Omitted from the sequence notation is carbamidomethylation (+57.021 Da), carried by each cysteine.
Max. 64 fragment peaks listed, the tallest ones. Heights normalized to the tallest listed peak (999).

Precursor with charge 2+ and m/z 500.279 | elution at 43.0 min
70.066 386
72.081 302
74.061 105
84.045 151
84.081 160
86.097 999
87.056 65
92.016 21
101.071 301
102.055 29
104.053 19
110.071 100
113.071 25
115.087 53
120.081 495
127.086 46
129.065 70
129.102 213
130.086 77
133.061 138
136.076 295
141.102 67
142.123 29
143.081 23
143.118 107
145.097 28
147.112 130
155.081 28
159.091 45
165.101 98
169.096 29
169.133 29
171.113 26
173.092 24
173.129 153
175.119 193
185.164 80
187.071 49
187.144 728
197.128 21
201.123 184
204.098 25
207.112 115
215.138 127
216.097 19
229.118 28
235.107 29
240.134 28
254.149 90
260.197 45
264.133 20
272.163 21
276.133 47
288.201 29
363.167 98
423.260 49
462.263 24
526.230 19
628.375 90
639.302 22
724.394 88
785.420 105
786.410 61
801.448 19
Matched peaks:
147.112  y1 +K
260.197  y2 +L
423.260  y3 +Y
785.420  y6 +AYQ
215.138  b2 +TI
129.102  y1-H2O
130.086  y1-NH3
197.128  b2-H2O
74.061  a1
187.144  a2
363.167  int AYQ
526.230  int AYQY
84.045  imm Q-NH3
84.081  imm K-NH3
86.097  imm L/I
101.071  imm Q
136.076  imm Y
Best hit: TIAYQYLK (prob. 95%)
Formula: C48H74N10O13
Calculated monoisotopic mass: 998.5437 Da
Matched intensity: 50%
Cleavages seen: 4 of 7
Source protein: Actin-related protein 2/3 complex subunit 4 (PANT1444_LOCUS5463, A0A7S0E910)
Residues: 167-174
Taxon: Phaeocystis antarctica
Observed mass: 998.543 Da

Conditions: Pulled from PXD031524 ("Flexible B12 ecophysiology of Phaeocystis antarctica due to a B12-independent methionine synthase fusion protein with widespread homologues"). The sample was taken from Phaeocystis antarctica. Digestion of the proteins employed trypsin. Source instrument: Q Exactive.